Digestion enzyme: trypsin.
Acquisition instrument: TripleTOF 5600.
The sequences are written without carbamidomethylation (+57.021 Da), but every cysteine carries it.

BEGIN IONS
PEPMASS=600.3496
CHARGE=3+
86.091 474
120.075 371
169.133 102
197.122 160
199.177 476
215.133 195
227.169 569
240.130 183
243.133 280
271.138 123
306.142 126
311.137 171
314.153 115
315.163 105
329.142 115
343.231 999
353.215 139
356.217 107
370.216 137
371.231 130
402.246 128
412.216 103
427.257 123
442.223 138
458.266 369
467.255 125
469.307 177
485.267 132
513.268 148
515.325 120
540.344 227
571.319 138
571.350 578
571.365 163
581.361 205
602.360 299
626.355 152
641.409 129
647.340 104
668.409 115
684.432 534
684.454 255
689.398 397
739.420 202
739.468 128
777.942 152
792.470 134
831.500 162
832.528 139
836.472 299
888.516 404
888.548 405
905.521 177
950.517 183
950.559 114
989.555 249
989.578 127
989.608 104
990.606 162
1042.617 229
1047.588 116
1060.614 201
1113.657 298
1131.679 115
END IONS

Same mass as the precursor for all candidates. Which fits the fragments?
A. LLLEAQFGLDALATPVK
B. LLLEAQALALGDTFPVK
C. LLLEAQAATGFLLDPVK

Option: C; peptide: LLLEAQAATGFLLDPVK. Series b and y, matched ions: 5 for A, 5 for B and 10 for C.

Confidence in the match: near certain, 99%
Peaks accounted for: internal LLEA (427.26), y_4 (458.27), b_4 (469.31), b_5 (540.34), y_5 (571.35), b_6 (668.41), y_6 (684.43), y_15-H2O++ (777.94), b_8-H2O (792.47), y_7 (831.50), y_8 (888.52), y_9 (989.58), y_10-H2O (1042.62), y_10 (1060.61)